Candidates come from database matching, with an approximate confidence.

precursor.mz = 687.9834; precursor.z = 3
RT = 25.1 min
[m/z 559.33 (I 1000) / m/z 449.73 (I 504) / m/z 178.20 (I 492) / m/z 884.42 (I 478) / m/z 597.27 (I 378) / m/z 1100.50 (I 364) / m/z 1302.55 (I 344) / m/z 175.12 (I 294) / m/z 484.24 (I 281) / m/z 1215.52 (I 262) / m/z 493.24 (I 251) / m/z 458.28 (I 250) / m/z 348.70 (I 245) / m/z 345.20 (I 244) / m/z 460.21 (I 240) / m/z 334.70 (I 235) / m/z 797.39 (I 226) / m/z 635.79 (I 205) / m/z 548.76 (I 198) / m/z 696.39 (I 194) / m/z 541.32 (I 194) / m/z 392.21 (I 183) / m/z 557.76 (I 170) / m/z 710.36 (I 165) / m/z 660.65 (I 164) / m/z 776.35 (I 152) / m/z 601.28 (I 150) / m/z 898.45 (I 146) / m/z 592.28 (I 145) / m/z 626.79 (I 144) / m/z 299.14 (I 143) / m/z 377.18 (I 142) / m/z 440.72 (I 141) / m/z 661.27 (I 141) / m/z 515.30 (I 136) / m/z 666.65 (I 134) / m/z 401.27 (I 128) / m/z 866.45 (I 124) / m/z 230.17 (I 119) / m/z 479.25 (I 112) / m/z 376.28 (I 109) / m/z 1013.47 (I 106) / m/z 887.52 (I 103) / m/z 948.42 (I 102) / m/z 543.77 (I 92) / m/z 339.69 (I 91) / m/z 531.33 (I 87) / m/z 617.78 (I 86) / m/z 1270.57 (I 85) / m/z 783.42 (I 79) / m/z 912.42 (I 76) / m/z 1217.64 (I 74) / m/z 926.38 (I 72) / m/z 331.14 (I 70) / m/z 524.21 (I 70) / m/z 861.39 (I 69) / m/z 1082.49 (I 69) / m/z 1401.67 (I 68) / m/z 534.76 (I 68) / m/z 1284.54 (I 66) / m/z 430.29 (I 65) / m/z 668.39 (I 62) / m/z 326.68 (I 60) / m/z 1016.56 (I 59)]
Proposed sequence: (+229.16)-DLTHSDSESSLHM(+15.99)SDR (confidence 99%)
Elemental formula: C79[13C]4H133N24[15N]O34S; Calculated mass: 2060.9272 Da; Matched intensity: 77%; Backbone bonds with an ion: 13 of 15; Protein: Stromal interaction molecule 1 (Stim1, P70302); Location: 515-530; Protein's organism: Mus musculus; Observed mass: 2060.928 Da; Residues the ladder does not order: S10-L11, S14-D15
Marked peaks: 559.33 = b3, 449.73 = b6++, 884.42 = y8-CH4SO, 597.27 = y5-CH4SO, 1100.50 = y10-CH4SO, 1302.55 = y12-CH4SO, 175.12 = y1, 484.24 = b7-H2O++, 1215.52 = y11-CH4SO, 493.24 = b7++, 458.28 = b2, 348.70 = b4++, 345.20 = b1, 460.21 = y4-CH4SO, 797.39 = y7-CH4SO, 635.79 = b10-H2O++, 548.76 = b8-H2O++, 696.39 = b4, 541.32 = b3-H2O, 392.21 = b5++, 557.76 = b8++, 710.36 = y6-CH4SO, 601.28 = b9++, 898.45 = b6, 592.28 = b9-H2O++, 299.14 = y5-CH4SO++, 377.18 = y3, 440.72 = b6-H2O++, 661.27 = y5, 666.65 = prec-CH4SO+++, 230.17 = whole tag, 1013.47 = y9-CH4SO, 948.42 = y8, 339.69 = b4-H2O++, 531.33 = a3, 1270.57 = b10-H2O, 783.42 = b5, 331.14 = y5++, 524.21 = y4, 861.39 = y7, 1401.67 = b11, 430.29 = a2, 668.39 = a4

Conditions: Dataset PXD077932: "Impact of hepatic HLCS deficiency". The sample was prepared from Mus musculus. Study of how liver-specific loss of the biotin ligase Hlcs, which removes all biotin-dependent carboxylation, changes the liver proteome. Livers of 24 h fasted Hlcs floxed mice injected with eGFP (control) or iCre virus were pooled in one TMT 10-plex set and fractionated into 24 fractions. Recorded for this sample: run type: fraction series; material: liver; genotype: Hlcs floxed; time: 24 h fasted; tmt mix: eGFP-injected control and iCre-injected Hlcs liver knockout; fraction: 4. Proteins were subjected to digestion with trypsin. For these measurements the instrument was Orbitrap Fusion Lumos and fragmentation was done by HCD.